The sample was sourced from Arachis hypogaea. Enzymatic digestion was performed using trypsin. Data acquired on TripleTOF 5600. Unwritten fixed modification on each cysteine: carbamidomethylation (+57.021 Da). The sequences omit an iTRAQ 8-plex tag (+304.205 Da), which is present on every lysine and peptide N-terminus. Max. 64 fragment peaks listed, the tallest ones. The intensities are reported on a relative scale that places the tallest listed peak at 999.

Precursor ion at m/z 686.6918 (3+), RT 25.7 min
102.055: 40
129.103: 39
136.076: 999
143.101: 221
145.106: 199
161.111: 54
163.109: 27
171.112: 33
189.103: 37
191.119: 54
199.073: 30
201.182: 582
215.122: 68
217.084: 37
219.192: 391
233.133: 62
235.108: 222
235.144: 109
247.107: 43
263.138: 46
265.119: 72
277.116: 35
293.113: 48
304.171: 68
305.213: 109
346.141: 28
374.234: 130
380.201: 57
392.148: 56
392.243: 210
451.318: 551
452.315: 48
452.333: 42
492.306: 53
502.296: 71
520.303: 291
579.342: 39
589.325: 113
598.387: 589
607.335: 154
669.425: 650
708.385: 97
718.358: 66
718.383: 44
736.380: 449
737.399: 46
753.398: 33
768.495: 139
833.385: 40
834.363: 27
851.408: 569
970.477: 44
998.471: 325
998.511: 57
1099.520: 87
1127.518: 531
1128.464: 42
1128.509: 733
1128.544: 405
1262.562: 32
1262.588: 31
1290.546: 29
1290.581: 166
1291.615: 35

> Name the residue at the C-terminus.
K = lysine.

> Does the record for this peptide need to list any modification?
Yes. On the peptide: deamidation on N5.

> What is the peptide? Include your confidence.
SQSEN(deam)FEYVAFK
Confidence: 99%

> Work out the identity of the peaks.
y1+ 451.318
y2+ 598.387
y3+ 669.425
y4+ 768.495
b1+ 392.243
b2+ 520.303
b3+ 607.335
b4+ 736.380
b5+ 851.408
b6+ 998.471
b7+ 1127.518
b8+ 1290.581
b2-H2O+ 502.296
b3-H2O+ 589.325
a2+ 492.306
a3+ 579.342
a4+ 708.385
a6+ 970.477
a7+ 1099.520
a8+ 1262.588
internal VA 171.112
internal SE-H2O 199.073
internal SE 217.084
internal YV-CO 235.144
internal YV 263.138
internal EY-CO 265.119
internal FE 277.116
internal EY 293.113
internal EN(deam)F 392.148
imm E 102.055
imm Y 136.076
tag ion 305.213

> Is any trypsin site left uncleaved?
No site was missed.

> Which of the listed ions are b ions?
b1, b2, b3, b4, b5, b6, b7 and b8.

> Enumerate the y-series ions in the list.
y1, y2, y3 and y4.